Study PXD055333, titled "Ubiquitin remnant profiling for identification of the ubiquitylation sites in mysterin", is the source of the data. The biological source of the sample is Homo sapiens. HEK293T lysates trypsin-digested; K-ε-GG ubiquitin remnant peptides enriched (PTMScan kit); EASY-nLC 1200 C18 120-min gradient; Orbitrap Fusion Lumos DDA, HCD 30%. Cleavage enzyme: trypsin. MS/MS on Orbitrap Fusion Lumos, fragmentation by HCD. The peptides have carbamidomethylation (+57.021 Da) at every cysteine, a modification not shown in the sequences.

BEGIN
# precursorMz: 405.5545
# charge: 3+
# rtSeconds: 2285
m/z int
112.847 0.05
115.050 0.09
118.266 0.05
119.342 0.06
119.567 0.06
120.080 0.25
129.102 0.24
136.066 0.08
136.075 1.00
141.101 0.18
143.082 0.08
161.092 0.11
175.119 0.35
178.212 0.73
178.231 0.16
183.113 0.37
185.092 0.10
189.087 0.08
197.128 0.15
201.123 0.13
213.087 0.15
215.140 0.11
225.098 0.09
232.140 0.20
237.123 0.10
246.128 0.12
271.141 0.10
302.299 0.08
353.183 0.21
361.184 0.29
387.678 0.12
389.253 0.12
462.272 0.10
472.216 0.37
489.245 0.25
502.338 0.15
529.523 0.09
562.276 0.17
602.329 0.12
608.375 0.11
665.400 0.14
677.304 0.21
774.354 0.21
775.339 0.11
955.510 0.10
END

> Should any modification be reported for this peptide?
Yes, specifically a diglycine remnant of ubiquitin on K4.

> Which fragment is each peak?
472.22 y4-NH3+
175.12 y1+
361.18 y3+
489.25 y4+
353.18 b3-H2O+
232.14 y2+
602.33 y5+
215.14 a2+
955.51 y7-NH3+

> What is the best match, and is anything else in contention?
ELQK(gg)LQEGR (secure)

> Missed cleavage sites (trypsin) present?
Zero.

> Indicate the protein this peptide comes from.
Fanconi anemia group A protein (FANCA, O15360), residues 1196 to 1204.

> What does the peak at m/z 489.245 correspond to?
mz=489.245; ion=y4+; description=the last 4 residues (QEGR), charge 1+

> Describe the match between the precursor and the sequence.
Using the theoretical m/z of 405.5544, one obtains an error of +0.1 ppm.